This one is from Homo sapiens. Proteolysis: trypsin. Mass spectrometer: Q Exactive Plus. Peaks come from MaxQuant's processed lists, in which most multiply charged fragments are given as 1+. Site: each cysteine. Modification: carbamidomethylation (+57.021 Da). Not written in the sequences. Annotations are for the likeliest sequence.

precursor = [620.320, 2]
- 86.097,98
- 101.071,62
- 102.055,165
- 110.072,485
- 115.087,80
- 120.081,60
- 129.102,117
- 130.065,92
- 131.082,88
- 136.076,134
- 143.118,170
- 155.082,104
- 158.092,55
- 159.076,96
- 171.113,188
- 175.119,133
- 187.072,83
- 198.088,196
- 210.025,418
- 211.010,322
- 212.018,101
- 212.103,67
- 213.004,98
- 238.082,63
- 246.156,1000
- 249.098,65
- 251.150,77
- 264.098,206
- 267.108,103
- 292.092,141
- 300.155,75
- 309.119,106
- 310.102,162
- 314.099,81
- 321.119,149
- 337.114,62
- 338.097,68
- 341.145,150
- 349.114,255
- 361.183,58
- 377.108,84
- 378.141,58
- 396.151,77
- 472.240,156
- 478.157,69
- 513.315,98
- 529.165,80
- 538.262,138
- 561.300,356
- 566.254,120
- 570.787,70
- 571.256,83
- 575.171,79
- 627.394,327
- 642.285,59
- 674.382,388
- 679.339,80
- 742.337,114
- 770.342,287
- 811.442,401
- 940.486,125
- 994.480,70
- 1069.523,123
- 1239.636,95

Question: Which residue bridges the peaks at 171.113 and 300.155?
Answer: The observed gap, 129.042, agrees with the residue mass of glutamate (E), 129.043.

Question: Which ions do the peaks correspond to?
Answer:
m/z 86.097: imm(L/I)
m/z 102.055: imm(E)
m/z 110.072: imm(H)
m/z 143.118: a2
m/z 158.092: y1-NH3
m/z 159.076: DA-CO internal
m/z 171.113: b2
m/z 175.119: y1
m/z 187.072: DA internal
m/z 246.156: y2
m/z 249.098: EH-H2O internal
m/z 251.150: HL internal
m/z 267.108: EH internal
m/z 300.155: b3
m/z 361.183: y3
m/z 378.141: EEH-H2O internal
m/z 396.151: EEH internal
m/z 538.262: a5
m/z 561.300: y5
m/z 566.254: b5
m/z 570.787: y10 2+
m/z 674.382: y6
m/z 679.339: b6
m/z 811.442: y7
m/z 940.486: y8
m/z 994.480: b9
m/z 1069.523: y9
m/z 1239.636: prec

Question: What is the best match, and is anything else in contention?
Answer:
* VAEEHLTVDAR - 0.99

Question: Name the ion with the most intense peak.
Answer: m/z 246.156 is assigned as y2, that is, the last 2 residues (AR), charge 1+.

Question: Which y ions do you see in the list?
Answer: y1, y2, y3, y5, y6, y7, y8, y9 and y10.